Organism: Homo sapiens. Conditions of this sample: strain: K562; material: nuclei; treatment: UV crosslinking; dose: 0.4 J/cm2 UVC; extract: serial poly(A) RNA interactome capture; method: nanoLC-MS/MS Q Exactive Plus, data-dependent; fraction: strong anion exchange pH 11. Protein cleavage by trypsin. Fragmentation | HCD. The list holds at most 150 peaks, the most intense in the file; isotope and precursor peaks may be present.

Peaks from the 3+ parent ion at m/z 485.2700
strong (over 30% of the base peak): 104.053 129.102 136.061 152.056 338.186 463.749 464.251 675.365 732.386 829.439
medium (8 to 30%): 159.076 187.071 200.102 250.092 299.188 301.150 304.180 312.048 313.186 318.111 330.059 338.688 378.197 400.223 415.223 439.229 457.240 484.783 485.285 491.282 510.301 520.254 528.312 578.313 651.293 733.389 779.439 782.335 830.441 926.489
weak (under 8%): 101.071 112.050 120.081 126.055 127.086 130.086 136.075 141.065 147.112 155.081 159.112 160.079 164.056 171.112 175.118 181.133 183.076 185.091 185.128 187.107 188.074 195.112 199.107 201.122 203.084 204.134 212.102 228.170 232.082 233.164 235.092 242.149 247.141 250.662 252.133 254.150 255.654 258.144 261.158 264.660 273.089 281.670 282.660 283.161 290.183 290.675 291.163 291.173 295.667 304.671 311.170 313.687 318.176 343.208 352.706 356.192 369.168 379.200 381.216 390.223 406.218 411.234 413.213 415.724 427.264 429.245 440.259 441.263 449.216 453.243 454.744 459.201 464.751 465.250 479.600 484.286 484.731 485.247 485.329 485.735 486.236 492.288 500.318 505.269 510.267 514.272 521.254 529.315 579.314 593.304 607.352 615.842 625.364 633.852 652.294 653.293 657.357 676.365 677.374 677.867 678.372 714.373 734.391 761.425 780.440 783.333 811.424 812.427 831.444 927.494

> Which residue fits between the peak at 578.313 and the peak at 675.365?
Between the peaks lies a gap of 97.052, matching proline (P), for which the residue mass is 97.053.

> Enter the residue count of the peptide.
The peptide has 15 residues.

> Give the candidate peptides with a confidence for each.
VKAQTPPGPSLSGSK 99%

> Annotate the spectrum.
m/z 463.749: y10^2
m/z 829.439: y9
m/z 338.186: y7^2
m/z 732.386: y8
m/z 129.102: y1-H2O
m/z 675.365: y7
m/z 464.251: y10^2+i
m/z 528.312: b5
m/z 415.223: y9^2
m/z 578.313: y6
m/z 830.441: y9+i
m/z 313.186: b6^2
m/z 378.197: y4
m/z 304.180: b6-H2O^2
m/z 510.301: b5-H2O
m/z 338.688: y7^2+i
m/z 733.389: y8+i
m/z 200.102: internal AQ
m/z 779.439: b8
m/z 926.489: y10
m/z 491.282: y5
m/z 301.150: internal AQT
m/z 415.724: y9^2+i
m/z 625.364: b6
m/z 429.245: internal KAQT
m/z 811.424: y9-H2O
m/z 676.365: y7+i
m/z 264.660: b5^2
m/z 147.112: y1
m/z 155.081: internal PG
m/z 228.170: b2
m/z 464.751: y10^2+2i
m/z 454.744: y10-H2O^2
m/z 313.687: b6^2+i
m/z 579.314: y6+i
m/z 252.133: internal PPG
m/z 201.122: internal SL
m/z 255.654: b5-H2O^2
m/z 677.867: y14^2
m/z 101.071: imm. Q
m/z 831.444: y9+2i
m/z 607.352: b6-H2O
m/z 171.112: internal TP-CO
m/z 427.264: b4
m/z 199.107: internal TP
m/z 127.086: internal PG-CO
m/z 185.091: internal PS
m/z 714.373: y8-H2O
m/z 927.494: y10+i
m/z 390.223: b8^2
m/z 492.288: y5+i
m/z 291.163: y3
m/z 780.440: b8+i
m/z 678.372: y14^2+i
m/z 812.427: y9-H2O+i
m/z 677.374: y7+2i
m/z 761.425: b8-H2O
m/z 130.086: y1-NH3
m/z 195.112: internal PP
m/z 500.318: a5
m/z 304.671: b6-NH3^2
m/z 734.391: y8+2i
m/z 479.600: prec-NH3^3
m/z 258.144: internal LSG
m/z 529.315: b5+i
m/z 352.706: b7-H2O^2
m/z 406.218: y9-H2O^2
m/z 465.250: y10^2+3i
m/z 505.269: y11-H2O^2
m/z 657.357: y7-H2O
m/z 381.216: b8-H2O^2
m/z 379.200: y4+i
m/z 514.272: y11^2